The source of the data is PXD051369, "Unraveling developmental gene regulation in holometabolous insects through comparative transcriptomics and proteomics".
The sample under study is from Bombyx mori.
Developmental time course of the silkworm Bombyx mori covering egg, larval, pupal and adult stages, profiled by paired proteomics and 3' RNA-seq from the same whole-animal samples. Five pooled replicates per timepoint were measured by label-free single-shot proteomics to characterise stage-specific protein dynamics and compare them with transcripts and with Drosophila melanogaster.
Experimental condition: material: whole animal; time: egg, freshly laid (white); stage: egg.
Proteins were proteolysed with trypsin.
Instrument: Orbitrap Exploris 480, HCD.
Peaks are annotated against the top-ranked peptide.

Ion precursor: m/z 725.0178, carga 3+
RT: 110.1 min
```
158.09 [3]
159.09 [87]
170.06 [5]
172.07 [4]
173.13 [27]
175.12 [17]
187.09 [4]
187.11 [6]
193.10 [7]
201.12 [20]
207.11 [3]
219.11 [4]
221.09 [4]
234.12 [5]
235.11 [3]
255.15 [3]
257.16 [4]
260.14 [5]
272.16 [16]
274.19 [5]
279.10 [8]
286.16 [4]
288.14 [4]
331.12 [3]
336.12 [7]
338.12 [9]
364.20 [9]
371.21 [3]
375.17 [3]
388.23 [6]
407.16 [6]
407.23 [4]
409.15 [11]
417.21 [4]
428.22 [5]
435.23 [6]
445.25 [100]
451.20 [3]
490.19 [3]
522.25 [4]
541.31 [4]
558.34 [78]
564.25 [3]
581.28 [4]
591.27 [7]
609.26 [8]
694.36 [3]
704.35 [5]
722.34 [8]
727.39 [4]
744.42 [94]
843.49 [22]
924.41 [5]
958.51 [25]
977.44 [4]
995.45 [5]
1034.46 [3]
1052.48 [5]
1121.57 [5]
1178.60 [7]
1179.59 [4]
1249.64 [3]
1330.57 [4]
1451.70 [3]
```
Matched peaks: -
Call: unassigned
Precursor neutral mass: 2172.032 Da